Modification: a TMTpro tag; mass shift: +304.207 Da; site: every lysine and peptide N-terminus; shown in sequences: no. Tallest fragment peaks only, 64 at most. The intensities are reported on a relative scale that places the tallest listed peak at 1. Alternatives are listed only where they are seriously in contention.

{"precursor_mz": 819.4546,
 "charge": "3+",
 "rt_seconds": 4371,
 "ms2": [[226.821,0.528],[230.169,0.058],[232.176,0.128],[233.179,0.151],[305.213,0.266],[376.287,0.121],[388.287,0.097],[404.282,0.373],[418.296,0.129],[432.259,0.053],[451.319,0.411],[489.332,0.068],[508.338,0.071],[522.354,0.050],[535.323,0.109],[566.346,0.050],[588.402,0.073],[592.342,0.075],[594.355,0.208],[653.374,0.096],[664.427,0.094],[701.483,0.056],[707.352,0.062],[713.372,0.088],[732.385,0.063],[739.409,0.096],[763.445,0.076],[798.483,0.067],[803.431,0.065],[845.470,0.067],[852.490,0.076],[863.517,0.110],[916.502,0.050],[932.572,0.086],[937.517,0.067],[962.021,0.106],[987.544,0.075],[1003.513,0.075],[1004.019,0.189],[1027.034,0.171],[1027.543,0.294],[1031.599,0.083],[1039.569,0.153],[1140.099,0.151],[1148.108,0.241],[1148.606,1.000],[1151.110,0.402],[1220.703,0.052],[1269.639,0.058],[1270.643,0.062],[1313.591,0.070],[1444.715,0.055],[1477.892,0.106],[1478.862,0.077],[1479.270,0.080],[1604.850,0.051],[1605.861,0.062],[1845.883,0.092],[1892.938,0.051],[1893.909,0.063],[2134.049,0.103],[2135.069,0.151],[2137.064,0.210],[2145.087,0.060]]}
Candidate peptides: {"VMGFIGGTSDRPAPISDK": "99%"}
Molecular formula: C96[13C]14H180N24[15N]4O32S | Calculated mass: 2455.3390 Da | Mass error: +1.2 ppm | Explained intensity: 35% | Bonds covered: 11 of 17 | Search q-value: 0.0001 | Measured neutral mass: 2455.342 Da | Stretches of unproven order: G6-D10, P12-A13, P14-I15
Interpreted peaks: 305.21: cleaved tag, 376.29: a1, 404.28: b1, 432.26: y5^2, 451.32: y1, 535.32: b2, 566.35: y2, 592.34: b3, 594.36: y8^2, 653.37: y3, 713.37: b11^2, 739.41: b4, 852.49: b5, 863.52: y5, 1003.51: b17^2, 1027.03: y17^2, 1027.54: y17^2 isotope, 1031.60: y7, 1269.64: b10, 1270.64: b10 isotope, 1604.85: y13, 1605.86: y13 isotope

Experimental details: Proteolysis was carried out with trypsin. The peptides were measured on Orbitrap Fusion Lumos.